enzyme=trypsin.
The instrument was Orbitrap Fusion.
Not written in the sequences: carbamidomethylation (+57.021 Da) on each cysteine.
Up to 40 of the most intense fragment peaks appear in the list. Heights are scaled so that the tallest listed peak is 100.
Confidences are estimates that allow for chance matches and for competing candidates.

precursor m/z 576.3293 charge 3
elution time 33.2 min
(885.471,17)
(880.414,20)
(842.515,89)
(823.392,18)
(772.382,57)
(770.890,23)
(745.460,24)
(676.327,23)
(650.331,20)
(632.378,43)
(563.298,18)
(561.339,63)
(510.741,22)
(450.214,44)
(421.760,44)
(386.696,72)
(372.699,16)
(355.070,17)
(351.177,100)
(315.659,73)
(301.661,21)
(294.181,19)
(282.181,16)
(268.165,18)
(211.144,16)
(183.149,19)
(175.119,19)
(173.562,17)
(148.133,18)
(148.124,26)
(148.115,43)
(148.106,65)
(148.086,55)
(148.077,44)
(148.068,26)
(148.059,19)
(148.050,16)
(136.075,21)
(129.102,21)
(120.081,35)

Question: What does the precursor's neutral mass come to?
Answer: Neutral mass = 3 × (m/z − 1.00728) = 1725.966 Da.

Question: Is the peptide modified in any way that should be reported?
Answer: Negative.

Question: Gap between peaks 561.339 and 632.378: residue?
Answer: Gap: 71.039 | Match: alanine (A) | Residue mass: 71.037

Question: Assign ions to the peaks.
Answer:
m/z 351.177: b6++
m/z 842.515: y8
m/z 315.659: b5++
m/z 386.696: b7++
m/z 561.339: y5
m/z 772.382: b7
m/z 421.760: y8++
m/z 632.378: y6
m/z 120.081: imm F
m/z 745.460: y7
m/z 129.102: y1-H2O
m/z 183.149: int. IP-CO
m/z 294.181: y2
m/z 268.165: int. PAV
m/z 885.471: b8
m/z 282.181: int. AIP
m/z 211.144: int. IP

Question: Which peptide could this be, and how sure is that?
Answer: HLHNQAAIPLAPAVFK
How sure: very strong, 99%
Next best: nothing close

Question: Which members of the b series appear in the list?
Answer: b5, b6, b7 and b8.

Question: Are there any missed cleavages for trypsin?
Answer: None were missed.

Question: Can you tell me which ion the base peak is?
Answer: That peak, m/z 351.177, is b6++: the first 6 residues (HLHNQA), charge 2+.